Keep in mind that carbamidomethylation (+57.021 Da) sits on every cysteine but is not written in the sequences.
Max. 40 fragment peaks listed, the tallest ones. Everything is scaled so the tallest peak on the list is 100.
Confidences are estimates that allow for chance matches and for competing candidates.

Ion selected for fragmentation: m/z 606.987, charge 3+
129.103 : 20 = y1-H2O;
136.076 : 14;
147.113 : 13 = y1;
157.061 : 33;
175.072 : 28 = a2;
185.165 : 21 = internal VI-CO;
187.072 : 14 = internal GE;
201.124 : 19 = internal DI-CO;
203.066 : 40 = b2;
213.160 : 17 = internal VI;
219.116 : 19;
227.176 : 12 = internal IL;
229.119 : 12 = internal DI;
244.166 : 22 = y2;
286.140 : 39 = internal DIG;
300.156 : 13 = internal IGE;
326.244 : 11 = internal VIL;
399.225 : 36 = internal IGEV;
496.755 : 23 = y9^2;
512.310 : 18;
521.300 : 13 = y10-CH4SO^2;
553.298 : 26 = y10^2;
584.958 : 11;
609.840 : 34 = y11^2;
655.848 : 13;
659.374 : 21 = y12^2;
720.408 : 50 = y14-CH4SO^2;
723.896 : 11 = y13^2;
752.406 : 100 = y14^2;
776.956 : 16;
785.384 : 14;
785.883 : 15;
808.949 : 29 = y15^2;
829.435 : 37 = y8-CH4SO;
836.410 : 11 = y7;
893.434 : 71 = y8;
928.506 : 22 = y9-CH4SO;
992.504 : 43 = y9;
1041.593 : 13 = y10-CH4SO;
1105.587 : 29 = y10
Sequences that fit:
* SDIGEVILVGGM[Oxidation]TRMPK [toss-up, 50%]
* SDIGEVILVGGMTRM[Oxidation]PK [toss-up, 45%]
Same sequence; the site is what is uncertain.
Source protein: Stress-70 protein, mitochondrial (Hspa9, P38647)
Precursor neutral mass: 1817.939 Da

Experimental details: organism=Mus musculus. Conditions of this sample: material: primary hepatocytes; genotype: liver-specific Cluh knockout. Proteins were proteolysed with trypsin. The mass spectrometer used was Q Exactive, with HCD as the fragmentation method.